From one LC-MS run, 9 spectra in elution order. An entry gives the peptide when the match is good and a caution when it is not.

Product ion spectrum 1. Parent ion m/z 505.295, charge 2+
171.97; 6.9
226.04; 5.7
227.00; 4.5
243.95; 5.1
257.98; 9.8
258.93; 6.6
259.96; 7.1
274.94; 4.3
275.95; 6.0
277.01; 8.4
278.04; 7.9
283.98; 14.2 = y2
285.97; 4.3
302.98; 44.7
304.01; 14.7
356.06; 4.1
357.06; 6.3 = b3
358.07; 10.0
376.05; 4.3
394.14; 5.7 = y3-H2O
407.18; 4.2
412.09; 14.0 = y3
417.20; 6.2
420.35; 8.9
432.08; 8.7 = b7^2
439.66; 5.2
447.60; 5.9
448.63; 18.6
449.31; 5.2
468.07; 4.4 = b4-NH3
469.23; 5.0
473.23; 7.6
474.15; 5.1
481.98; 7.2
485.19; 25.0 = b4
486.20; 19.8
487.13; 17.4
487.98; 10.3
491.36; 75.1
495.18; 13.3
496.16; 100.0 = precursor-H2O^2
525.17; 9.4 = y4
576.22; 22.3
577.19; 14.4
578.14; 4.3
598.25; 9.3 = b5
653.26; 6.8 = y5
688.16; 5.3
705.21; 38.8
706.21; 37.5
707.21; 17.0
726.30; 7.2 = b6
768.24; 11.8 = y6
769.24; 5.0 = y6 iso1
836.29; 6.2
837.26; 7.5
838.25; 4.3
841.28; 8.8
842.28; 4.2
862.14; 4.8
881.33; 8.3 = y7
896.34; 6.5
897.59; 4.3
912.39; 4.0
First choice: QLN(deam)KLQHK, favoured; alternatively Q(deam)LNKLQHK, outside chance
Protein: Ribosome-associated factor Y (yfiA, P0AD51)
Residues: 84-91

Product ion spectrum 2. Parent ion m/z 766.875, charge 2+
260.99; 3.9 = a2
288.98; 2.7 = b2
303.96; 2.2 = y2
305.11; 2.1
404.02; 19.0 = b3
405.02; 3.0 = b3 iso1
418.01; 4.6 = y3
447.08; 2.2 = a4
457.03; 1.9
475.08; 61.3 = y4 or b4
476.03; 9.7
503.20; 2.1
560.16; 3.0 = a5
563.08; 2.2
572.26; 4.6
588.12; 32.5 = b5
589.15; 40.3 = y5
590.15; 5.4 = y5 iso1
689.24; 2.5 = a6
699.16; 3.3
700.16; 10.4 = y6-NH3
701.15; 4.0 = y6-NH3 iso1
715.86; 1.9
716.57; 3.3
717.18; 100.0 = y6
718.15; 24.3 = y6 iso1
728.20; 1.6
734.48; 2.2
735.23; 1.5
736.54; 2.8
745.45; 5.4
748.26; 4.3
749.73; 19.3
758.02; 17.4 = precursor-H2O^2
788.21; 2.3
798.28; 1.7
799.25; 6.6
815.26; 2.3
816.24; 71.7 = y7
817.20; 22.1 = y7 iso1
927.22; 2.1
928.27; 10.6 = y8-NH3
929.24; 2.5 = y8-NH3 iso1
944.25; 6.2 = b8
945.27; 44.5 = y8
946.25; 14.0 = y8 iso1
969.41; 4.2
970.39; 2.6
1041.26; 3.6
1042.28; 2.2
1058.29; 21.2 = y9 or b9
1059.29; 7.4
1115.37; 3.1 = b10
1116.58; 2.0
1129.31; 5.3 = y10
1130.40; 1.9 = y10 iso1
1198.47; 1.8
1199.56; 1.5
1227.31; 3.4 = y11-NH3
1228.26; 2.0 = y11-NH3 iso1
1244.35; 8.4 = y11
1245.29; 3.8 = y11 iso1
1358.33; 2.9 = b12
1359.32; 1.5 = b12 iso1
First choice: (+26)-VYDALEVQNGNER, probable
Modifications: an acetaldehyde adduct on the N-terminus
Bonds covered: 9 of 12
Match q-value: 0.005
Protein: ATP synthase subunit beta (atpD, P0ABB6)
Residues: 26-38
Residues the ladder does not order: V1-Y2, A4-L5, N9-G10

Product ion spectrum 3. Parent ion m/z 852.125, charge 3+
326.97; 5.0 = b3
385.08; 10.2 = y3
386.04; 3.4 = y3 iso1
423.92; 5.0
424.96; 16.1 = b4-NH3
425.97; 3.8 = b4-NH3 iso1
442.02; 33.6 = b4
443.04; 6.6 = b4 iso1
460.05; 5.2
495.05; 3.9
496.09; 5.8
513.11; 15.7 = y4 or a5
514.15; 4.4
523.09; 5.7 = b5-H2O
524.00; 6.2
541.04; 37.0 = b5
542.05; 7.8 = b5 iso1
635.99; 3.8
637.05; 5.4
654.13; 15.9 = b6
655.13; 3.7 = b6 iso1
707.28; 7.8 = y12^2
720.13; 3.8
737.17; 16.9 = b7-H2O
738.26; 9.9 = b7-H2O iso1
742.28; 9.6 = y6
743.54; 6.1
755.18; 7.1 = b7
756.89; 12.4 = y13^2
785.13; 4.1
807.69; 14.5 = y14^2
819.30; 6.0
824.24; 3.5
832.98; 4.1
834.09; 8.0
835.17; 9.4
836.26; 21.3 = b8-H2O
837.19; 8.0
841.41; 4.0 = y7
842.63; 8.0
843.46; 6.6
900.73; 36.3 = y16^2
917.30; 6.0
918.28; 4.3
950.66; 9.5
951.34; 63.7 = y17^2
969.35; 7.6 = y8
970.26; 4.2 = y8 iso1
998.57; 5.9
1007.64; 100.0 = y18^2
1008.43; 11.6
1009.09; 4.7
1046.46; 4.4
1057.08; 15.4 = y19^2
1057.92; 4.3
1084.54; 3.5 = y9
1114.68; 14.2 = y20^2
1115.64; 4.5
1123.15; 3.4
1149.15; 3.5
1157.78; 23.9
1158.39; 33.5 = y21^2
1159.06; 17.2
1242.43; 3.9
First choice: (+26)-VNSDVLTVSTVNSQDQVTQKPLR, probable
Modifications: an acetaldehyde adduct on the N-terminus
Bonds covered: 14 of 22
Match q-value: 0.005
Protein: DNA-binding protein Fis (fis, P0A6R5)
Residues: 6-28
Residues the ladder does not order: V1-N2, V8-S9, N12-Q14, T18-K20, P21-R23

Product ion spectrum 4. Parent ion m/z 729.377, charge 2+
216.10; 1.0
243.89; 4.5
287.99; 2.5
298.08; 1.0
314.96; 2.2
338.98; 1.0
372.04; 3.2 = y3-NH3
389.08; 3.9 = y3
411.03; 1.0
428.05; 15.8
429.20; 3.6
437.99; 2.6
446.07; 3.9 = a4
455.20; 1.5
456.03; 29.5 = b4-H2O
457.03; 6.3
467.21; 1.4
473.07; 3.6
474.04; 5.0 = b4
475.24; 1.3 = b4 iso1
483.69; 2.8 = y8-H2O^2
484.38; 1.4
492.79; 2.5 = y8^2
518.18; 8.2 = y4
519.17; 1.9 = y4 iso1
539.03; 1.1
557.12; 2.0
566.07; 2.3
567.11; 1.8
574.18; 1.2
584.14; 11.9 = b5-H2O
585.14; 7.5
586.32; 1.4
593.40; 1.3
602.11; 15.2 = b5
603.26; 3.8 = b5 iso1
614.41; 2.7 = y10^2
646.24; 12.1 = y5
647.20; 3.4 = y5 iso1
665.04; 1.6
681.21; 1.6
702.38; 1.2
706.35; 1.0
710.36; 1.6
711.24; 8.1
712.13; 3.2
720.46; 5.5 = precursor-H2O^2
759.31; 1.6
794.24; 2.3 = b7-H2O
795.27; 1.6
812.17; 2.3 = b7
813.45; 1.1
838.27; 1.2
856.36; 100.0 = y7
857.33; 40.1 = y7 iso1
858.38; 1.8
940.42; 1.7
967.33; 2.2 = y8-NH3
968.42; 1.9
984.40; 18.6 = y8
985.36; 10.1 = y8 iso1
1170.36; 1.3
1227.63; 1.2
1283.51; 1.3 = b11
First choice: ETGWQPIQETIR, secure
Modifications: none
Bonds covered: 7 of 11
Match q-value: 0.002
Protein: Protease 3 (ptrA, Q8X6M8)
Residues: 24-35
Residues the ladder does not order: E1-T2, G3-W4, P6-I7, T10-I11

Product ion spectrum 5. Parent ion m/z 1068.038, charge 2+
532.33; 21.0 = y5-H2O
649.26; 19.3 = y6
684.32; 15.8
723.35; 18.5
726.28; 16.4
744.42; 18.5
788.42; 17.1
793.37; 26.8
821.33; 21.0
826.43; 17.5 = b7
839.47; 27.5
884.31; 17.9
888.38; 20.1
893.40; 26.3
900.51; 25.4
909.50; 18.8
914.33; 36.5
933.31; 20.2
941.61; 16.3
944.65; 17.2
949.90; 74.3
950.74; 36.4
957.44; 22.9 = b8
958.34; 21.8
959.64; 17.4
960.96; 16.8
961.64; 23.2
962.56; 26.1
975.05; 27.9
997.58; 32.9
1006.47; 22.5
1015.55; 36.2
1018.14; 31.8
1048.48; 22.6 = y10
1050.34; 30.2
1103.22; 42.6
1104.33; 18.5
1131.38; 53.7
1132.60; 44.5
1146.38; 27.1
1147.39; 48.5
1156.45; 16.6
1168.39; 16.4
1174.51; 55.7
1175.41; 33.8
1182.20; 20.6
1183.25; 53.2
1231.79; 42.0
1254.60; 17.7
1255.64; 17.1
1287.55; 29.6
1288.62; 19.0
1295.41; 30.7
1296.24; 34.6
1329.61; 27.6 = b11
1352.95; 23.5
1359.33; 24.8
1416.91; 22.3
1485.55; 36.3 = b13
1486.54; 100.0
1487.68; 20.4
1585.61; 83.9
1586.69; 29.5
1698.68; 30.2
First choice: LLSRLDQMEQDGVVLEAMS with an M+1 precursor, outside chance; alternatively LLSRLDQMEQ(deam)DGVVLEAMS, outside chance; alternatively LLSRLDQ(deam)MEQDGVVLEAMS, outside chance

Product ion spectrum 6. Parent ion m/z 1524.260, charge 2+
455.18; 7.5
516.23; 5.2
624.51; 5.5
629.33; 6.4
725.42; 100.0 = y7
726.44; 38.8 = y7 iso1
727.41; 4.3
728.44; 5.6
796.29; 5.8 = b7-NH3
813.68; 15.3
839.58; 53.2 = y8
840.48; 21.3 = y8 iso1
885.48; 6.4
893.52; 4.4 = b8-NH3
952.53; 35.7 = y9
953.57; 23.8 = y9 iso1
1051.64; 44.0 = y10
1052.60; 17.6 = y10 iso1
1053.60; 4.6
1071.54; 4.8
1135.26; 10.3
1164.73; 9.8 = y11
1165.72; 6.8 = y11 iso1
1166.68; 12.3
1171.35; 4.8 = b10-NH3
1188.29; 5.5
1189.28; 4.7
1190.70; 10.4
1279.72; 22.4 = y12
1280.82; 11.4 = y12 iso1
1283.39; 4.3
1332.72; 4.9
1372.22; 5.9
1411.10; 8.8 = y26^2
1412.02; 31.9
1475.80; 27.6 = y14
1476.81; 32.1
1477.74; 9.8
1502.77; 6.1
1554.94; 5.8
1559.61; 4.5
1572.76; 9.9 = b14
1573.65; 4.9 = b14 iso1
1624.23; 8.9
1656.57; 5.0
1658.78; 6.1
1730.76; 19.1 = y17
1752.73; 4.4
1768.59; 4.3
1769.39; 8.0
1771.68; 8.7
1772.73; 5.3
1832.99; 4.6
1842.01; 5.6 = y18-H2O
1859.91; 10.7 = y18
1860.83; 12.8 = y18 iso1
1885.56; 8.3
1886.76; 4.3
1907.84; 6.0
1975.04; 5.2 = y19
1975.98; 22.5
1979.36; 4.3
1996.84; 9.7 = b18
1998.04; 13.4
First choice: INPIEDMPYDEN(-nh3)GTPVDIVLNPLGVPSR, outside chance

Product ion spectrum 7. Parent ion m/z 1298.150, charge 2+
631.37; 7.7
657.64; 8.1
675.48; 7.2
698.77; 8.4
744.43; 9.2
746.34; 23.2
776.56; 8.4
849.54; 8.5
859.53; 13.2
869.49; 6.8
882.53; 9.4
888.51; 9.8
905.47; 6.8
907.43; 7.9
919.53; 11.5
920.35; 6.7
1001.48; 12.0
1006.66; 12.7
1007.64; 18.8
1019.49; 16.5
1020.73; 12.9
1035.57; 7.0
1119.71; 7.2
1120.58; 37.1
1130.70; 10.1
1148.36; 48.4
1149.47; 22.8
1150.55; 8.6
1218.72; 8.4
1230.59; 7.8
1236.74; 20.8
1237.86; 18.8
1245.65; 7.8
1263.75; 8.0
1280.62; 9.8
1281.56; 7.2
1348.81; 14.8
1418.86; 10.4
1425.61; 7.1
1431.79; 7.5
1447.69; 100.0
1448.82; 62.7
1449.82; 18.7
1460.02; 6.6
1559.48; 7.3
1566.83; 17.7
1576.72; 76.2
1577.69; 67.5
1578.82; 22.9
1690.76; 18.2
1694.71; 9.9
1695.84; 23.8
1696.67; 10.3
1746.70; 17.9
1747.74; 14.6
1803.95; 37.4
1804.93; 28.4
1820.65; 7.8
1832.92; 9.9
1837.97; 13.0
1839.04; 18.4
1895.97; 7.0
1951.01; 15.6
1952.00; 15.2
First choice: unidentified

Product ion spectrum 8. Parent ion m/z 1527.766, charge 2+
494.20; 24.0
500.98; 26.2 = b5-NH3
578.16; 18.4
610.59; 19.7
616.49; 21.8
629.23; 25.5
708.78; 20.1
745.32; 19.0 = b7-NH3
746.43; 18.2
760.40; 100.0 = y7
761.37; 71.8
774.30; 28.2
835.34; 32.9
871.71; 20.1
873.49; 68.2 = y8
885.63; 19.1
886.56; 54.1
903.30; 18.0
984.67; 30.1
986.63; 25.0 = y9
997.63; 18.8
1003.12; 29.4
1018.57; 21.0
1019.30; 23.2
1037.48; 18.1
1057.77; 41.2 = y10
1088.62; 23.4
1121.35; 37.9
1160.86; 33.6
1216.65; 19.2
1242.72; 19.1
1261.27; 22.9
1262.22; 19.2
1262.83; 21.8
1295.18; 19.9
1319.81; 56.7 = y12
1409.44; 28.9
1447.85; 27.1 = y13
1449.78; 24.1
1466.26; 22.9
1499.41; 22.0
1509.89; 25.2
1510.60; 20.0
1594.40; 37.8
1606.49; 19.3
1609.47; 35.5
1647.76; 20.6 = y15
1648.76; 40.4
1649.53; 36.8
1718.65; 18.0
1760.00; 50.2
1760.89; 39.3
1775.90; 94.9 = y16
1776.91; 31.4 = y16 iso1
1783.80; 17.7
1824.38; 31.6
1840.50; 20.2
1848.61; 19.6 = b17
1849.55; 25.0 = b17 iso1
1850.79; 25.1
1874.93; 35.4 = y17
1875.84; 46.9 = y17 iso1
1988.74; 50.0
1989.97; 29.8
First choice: QTGC(cam)AMLC(cam)AANVQEAQDFALISQIATLK with an M+2 precursor, favoured; alternatively QTGC(cam)AMLC(cam)AAN(deam)VQEAQDFALISQIATLK with an M+1 precursor, outside chance
Protein: Probable pyruvate-flavodoxin oxidoreductase (ydbK, P52647)
Residues: 131-158

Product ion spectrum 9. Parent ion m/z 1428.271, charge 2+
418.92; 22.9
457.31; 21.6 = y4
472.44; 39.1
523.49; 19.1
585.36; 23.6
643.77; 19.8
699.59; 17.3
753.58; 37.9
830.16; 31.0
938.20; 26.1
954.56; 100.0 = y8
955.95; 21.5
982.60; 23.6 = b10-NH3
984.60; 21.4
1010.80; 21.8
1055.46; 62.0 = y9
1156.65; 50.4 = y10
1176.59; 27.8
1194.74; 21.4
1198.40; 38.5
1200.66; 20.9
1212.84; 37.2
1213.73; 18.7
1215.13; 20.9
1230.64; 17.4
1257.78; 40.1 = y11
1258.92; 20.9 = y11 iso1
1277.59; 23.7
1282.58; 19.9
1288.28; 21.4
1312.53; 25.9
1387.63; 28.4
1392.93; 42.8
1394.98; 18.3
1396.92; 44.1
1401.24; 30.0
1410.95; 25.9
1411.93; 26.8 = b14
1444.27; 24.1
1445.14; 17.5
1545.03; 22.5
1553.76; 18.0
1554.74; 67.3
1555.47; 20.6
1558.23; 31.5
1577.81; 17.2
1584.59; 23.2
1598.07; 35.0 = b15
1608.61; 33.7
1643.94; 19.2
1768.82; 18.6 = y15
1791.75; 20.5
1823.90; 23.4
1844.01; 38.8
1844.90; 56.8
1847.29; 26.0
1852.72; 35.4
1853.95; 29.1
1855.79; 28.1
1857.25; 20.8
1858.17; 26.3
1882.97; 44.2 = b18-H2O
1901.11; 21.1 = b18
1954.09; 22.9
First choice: FAVSNVNGPISLVIWTTTPWTLPANR with an M+1 precursor, probable
Modifications: none
Bonds covered: 7 of 25
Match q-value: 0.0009
Protein: Isoleucine--tRNA ligase (ileS, P00956)
Residues: 226-251
Residues the ladder does not order: F1-S11, L12-I14, P19-L22, P23-R26

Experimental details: The sample material stems from Escherichia coli. Sample conditions: material: cells. The protease used was trypsin. Mass spectrometer: LTQ Orbitrap Elite. Fragmentation method: CID. Low-resolution MS/MS; allow 0.5 m/z on fragment masses.